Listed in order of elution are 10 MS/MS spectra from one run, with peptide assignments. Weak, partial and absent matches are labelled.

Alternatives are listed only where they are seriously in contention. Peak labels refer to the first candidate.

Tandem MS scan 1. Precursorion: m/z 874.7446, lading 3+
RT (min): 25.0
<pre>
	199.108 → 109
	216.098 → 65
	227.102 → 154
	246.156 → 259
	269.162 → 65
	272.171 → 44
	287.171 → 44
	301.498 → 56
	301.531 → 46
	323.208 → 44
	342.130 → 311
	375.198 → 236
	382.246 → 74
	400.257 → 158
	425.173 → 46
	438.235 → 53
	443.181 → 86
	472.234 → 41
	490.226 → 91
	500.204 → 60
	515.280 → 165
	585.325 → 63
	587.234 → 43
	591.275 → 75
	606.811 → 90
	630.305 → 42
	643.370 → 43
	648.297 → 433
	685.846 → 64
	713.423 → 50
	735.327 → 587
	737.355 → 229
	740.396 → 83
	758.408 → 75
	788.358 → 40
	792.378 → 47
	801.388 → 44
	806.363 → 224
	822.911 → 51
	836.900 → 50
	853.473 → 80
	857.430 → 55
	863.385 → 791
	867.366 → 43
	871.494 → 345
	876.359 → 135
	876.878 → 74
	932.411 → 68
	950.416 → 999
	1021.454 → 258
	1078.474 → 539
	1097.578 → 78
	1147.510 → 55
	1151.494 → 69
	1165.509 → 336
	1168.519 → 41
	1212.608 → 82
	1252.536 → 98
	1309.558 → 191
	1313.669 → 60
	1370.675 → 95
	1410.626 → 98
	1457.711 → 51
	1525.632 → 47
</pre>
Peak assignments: none made
Plausible peptides: not identified

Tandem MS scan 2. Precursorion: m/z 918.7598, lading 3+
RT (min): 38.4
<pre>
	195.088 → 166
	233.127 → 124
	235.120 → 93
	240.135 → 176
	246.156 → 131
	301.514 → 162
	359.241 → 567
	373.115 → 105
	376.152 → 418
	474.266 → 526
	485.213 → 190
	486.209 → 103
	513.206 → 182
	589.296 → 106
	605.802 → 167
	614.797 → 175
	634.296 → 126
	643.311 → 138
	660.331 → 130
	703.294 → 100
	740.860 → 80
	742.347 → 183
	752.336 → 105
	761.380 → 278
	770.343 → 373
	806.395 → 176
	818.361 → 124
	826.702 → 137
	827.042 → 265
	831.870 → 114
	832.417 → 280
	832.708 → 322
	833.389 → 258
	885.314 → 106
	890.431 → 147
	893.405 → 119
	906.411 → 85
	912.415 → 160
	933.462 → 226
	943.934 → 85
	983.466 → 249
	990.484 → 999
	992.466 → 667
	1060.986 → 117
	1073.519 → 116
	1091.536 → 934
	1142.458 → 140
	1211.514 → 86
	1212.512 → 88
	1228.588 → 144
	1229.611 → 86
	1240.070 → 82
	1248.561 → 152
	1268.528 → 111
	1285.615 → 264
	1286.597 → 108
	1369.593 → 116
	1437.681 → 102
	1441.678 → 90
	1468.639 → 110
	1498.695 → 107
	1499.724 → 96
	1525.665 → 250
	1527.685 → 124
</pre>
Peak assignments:
mz,ion
990.484,y10
1091.536,y11
992.466,y20^2
359.241,y3
474.266,y4
376.152,internal PYD
770.343,b7
832.708,y24^3
832.417,y8
761.380,y7
1285.615,y13
1525.665,b15
983.466,y20-H2O^2
933.462,y9
742.347,a7
513.206,internal PYDH
240.135,b3-H2O
806.395,y17^2
614.797,y12^2
605.802,y12-H2O^2
195.088,internal GH
912.415,precursor-H2O^3
1248.561,y24^2
1228.588,y12
1142.458,b10
643.311,y13^2
246.156,y2
660.331,y6
634.296,y13-H2O^2
1060.986,y21^2
1369.593,b13
1073.519,y11-H2O
831.870,b16^2
1468.639,b14
589.296,y5
752.336,b7-H2O
373.115,internal PC[+57.0215]D
235.120,internal HP
1441.678,y15
943.934,y19^2
1240.070,y24-NH3^2
740.860,y16-H2O^2
Plausible peptides:
1) GSLPYDHPC[+57.0215]DIGGVGHTGTATADDLAR selected as M+1 (85%)
2) GSLPYDHPC[+57.0215]DVGGIGHTGTATADDLAR selected as M+1 (10%)
The evidence is split between these peptides.
Formula: C115H177N35O42S
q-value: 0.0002

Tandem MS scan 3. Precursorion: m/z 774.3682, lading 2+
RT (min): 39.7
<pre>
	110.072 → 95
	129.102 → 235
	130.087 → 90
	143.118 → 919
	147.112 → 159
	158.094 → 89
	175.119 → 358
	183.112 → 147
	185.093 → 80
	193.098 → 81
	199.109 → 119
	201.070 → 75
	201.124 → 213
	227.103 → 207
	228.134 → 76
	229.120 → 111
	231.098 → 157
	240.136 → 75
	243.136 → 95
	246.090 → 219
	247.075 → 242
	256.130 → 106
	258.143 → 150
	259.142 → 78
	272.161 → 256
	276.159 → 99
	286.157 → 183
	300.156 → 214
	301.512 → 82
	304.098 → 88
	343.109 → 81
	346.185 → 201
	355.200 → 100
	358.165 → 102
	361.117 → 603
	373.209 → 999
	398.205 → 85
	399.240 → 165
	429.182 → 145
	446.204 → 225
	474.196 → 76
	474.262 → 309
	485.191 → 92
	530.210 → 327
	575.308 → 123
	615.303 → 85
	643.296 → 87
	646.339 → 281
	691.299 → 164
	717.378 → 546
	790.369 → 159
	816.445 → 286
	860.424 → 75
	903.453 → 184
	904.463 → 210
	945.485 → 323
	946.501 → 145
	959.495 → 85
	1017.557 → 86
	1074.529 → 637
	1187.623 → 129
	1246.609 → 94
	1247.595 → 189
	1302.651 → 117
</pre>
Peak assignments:
mz,ion
373.209,y3
1074.529,y10
361.117,b4
717.378,y7
945.485,y9
474.262,y4
816.445,y8
646.339,y6
247.075,internal MD
129.102,y1-H2O
446.204,a5
246.090,b3
300.156,internal EVA
201.124,internal DI-CO
227.103,internal PE
147.112,y1
258.143,y2-H2O
1187.623,y11
575.308,y5
199.109,internal TP
1302.651,y12
229.120,internal DI
355.200,y3-H2O
276.159,y2
243.136,internal IE
130.087,y1-NH3
304.098,internal GMD
343.109,b4-H2O
474.196,b5
Plausible peptides:
1) GGMDIEEVAATTPEK (99%)
Formula: C64H106N16O26S
Precursor mass error: +2.2 ppm
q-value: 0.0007

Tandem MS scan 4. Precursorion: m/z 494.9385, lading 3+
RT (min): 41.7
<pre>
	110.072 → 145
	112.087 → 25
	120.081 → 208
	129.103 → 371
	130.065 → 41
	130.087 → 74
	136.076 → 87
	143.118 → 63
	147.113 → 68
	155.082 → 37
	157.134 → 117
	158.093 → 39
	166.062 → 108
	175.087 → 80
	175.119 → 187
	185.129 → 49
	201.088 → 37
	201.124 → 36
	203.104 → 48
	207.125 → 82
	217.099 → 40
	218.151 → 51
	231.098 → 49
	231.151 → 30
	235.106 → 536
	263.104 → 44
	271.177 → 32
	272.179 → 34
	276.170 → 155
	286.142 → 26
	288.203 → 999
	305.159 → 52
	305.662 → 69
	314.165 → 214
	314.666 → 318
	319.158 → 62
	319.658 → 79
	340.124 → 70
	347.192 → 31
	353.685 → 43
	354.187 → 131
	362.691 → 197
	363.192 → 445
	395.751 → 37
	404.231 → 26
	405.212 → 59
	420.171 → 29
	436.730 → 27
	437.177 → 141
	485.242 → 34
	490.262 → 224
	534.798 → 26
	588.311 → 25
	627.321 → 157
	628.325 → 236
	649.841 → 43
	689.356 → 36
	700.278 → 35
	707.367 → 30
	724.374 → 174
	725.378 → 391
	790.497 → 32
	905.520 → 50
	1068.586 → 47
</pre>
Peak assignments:
mz,ion
129.103,y1-H2O
120.081,immonium F
157.134,a2
136.076,immonium Y
130.087,y1-NH3
147.113,y1
218.151,y2
905.520,y8
185.129,b2
1068.586,y9
649.841,y11^2
395.751,y7^2
201.124,y2-NH3
790.497,y7
534.798,y9^2
112.087,immonium R-NH3
Plausible peptides:
1) LATEYN[+0.9840]GRFVLAK (85%)
Formula: C68H107N17O20
Precursor mass error: +3.9 ppm
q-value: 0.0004

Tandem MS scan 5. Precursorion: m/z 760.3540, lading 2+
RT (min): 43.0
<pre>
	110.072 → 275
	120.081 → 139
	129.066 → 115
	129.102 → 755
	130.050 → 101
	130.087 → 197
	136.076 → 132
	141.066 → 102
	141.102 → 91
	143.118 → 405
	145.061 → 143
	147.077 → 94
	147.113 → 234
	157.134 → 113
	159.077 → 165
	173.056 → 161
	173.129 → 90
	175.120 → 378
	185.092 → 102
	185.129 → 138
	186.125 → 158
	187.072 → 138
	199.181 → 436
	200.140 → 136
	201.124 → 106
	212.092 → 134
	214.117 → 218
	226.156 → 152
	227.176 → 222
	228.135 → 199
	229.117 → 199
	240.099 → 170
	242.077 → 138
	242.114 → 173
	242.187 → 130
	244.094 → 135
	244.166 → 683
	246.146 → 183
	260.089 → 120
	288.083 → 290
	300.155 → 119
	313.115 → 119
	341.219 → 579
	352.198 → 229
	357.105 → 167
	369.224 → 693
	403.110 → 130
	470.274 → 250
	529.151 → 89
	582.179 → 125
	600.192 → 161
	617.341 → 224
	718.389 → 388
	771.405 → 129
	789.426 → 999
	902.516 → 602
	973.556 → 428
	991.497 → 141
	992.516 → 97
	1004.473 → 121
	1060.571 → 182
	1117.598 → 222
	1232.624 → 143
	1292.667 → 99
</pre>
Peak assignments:
mz,ion
789.426,y7
369.224,y3
902.516,y8
973.556,y9
718.389,y6
175.120,y1
288.083,b3
470.274,y4
352.198,y3-NH3
617.341,y5
1117.598,y11
1060.571,y10
159.077,internal SA
173.056,b2
600.192,b7-H2O
1232.624,y12
145.061,a2
120.081,immonium F
185.129,internal AI
403.110,b4
771.405,y7-H2O
260.089,a3
157.134,internal AI-CO
141.066,internal SA-H2O
529.151,b6-H2O
Plausible peptides:
1) N[+0.9840]GDDGSAIATFTPPR (98%)
Formula: C64H98N18O25
Precursor mass error: -1.1 ppm
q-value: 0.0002

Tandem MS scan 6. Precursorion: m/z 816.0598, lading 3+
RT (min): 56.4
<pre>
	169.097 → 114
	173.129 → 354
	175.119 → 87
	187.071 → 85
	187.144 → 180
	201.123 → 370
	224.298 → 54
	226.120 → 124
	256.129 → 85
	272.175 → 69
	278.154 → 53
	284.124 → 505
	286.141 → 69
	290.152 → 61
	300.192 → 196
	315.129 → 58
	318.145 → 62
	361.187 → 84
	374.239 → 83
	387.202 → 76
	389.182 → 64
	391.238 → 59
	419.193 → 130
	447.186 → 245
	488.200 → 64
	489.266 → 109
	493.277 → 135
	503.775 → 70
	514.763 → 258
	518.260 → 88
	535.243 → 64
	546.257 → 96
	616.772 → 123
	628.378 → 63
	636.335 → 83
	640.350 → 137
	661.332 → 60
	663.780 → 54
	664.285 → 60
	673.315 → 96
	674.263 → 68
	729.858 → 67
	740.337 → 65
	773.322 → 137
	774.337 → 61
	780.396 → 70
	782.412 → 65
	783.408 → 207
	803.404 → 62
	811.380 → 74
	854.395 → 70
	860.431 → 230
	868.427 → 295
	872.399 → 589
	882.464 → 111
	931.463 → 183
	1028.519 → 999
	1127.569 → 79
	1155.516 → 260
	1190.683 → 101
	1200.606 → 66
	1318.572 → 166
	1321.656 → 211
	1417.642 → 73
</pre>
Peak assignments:
mz,ion
1028.519,y10
872.399,b8
284.124,internal PGE
201.123,y2-NH3
1155.516,b11
514.763,y10^2
447.186,internal PGEY
860.431,y8
931.463,y9
1318.572,b12
640.350,y6
773.322,b7
493.277,y5
226.120,b2-H2O
169.097,internal PA
546.257,internal PGEYV
187.071,internal GE
1127.569,y11
1417.642,b13
854.395,b8-H2O
286.141,internal GEV
674.263,b6
729.858,y14-H2O^2
389.182,internal PAGY
488.200,b4
803.404,y7
290.152,internal FAA
Plausible peptides:
1) KDEDGEVVPGEYVPAGYFGFAAK selected as M+1 (99%)
Formula: C113H161N25O36
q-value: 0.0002

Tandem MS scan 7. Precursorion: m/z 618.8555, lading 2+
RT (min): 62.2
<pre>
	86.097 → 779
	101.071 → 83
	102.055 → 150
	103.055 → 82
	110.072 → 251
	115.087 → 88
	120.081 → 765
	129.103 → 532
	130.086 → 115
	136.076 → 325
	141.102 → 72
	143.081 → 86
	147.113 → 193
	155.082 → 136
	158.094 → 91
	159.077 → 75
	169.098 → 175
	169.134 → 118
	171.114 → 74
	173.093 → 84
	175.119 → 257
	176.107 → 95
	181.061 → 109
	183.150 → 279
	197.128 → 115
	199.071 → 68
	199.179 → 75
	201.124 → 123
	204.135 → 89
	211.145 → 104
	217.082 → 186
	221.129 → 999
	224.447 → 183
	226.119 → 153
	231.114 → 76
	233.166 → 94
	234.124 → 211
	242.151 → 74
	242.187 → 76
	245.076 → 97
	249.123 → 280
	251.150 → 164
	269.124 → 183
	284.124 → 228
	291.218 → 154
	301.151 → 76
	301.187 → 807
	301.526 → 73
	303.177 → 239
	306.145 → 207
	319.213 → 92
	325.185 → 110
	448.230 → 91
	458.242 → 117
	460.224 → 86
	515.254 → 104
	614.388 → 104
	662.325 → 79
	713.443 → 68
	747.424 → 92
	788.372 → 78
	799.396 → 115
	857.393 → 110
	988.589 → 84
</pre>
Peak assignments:
mz,ion
221.129,a2
301.187,y3
86.097,immonium L/I
120.081,immonium F
129.103,y1-H2O
249.123,b2
306.145,b3
147.113,y1
130.086,y1-NH3
614.388,y6
204.135,y2
988.589,y10
231.114,b2-H2O
Plausible peptides:
1) TFGAFVSLLPGK (99%)
Formula: C60H93N13O15
Precursor mass error: +4.1 ppm
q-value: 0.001

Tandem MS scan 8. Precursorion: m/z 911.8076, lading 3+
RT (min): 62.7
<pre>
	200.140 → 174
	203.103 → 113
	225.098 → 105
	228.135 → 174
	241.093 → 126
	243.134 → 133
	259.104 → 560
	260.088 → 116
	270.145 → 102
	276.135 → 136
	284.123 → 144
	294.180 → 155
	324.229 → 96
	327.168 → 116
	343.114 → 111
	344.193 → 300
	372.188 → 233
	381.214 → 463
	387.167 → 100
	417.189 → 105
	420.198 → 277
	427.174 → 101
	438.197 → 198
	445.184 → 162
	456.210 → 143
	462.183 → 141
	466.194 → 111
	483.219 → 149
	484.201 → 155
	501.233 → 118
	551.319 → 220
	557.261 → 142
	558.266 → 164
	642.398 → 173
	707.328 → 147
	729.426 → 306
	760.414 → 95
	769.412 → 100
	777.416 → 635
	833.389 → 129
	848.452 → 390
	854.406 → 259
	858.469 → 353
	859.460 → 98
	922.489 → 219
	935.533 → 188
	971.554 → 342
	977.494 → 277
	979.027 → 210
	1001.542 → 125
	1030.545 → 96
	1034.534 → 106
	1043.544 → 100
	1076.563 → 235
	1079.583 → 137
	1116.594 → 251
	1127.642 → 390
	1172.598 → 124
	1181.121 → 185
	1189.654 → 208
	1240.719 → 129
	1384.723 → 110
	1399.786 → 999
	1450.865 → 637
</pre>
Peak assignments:
mz,ion
1399.786,y13
777.416,y7
259.104,b3
381.214,y3
848.452,y8
344.193,a4
977.494,y9
1116.594,y20^2
1076.563,y10
372.188,b4
551.319,y5
922.489,y17^2
979.027,y18^2
1189.654,y11
1181.121,y21^2
200.140,internal NL-CO
228.135,internal NL
445.184,internal GYSH
484.201,b5-NH3
294.180,y2
483.219,b5-H2O
707.328,b13-NH3^2
284.123,internal PEG
276.135,internal FQ
243.134,internal LE
241.093,b3-H2O
501.233,b5
1034.534,y19-NH3^2
225.098,internal SH
324.229,internal PIL
760.414,y14-NH3^2
Plausible peptides:
1) GSNLEFQLGYSHPILVEAPEGISFK selected as M+1 (99%)
Formula: C126H190N30O38
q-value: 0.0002

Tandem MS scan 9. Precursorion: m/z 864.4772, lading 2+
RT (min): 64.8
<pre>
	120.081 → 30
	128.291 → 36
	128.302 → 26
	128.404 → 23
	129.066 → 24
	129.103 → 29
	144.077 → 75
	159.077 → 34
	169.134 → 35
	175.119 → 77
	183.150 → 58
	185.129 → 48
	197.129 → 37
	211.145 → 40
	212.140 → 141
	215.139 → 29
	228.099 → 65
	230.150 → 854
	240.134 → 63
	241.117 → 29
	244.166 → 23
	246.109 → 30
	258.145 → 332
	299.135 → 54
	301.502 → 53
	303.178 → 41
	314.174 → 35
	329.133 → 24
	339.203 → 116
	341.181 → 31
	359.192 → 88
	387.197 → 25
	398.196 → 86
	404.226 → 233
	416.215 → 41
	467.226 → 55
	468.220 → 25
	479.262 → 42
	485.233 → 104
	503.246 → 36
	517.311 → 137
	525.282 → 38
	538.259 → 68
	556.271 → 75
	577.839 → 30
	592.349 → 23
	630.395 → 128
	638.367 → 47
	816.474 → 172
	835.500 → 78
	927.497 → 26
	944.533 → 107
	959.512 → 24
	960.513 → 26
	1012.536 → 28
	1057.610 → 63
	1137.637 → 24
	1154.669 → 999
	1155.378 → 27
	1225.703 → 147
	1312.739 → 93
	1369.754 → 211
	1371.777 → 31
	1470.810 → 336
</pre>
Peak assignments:
mz,ion
1154.669,y9
230.150,a2
1470.810,y13
258.145,b2
404.226,y3
1369.754,y12
816.474,y6
1225.703,y10
517.311,y4
630.395,y5
339.203,internal PLQ
944.533,y7
485.233,b5-H2O
1312.739,y11
359.192,b3
175.119,y1
556.271,b6-H2O
228.099,internal TGS-H2O
240.134,b2-H2O
1057.610,y8
183.150,internal PL-CO
638.367,internal PLQWL
303.178,y2
416.215,b4
211.145,internal PL
525.282,internal PLQW
197.129,internal LT-H2O
503.246,b5
159.077,internal TG
341.181,b3-H2O
577.839,y9^2
246.109,internal TGS
215.139,internal LT
387.197,y3-NH3
1137.637,y9-NH3
Plausible peptides:
1) [+57.0215]-SLTGSAPLQWLITQR (70%)

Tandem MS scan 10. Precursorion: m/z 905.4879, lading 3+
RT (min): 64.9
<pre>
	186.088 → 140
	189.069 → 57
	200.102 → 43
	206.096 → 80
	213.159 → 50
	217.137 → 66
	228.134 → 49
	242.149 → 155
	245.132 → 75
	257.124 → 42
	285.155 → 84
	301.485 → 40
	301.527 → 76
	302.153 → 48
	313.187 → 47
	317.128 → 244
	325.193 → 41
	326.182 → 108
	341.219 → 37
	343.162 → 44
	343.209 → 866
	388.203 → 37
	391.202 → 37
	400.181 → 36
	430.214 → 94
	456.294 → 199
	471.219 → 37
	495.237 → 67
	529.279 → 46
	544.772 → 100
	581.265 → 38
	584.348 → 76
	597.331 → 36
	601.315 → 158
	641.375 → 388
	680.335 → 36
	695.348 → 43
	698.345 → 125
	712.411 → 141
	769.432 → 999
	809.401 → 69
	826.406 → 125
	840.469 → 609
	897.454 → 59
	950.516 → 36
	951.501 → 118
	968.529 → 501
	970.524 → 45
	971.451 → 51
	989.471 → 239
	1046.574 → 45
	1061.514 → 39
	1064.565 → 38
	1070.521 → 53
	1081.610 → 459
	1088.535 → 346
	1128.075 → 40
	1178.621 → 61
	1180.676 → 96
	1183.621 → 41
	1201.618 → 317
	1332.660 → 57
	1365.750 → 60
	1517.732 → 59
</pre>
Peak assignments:
mz,ion
769.432,y8
343.209,y3
840.469,y9
968.529,y10
1081.610,y11
641.375,y6
1088.535,b11
1201.618,b12
989.471,b10
456.294,y4
242.149,b3
712.411,y7
186.088,internal GQ
826.406,b9
698.345,b8
951.501,y10-NH3
326.182,y3-NH3
1180.676,y12
285.155,internal GQV
584.348,y5
1365.750,y14
1070.521,b11-H2O
971.451,b10-H2O
213.159,internal VI
228.134,internal QV
313.187,internal LQA
343.162,internal DQV
200.102,internal QA
257.124,internal QAG
1183.621,b12-H2O
581.265,b7-H2O
471.219,b6
341.219,internal QVL
400.181,internal GDQV
680.335,b8-H2O
Plausible peptides:
1) AGIGGDQVQYVIM[+15.9949]GQVLQAGAGQIPAR selected as M+1 (90%)
Formula: C117H193N35O37S
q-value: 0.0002

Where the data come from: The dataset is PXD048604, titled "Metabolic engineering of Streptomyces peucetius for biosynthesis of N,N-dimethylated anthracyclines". Organism(s): Streptomyces peucetius subsp. caesius. The protein sample was treated with trypsin for digestion. Spectra were acquired by HCD fragmentation; the instrument was Q Exactive HF.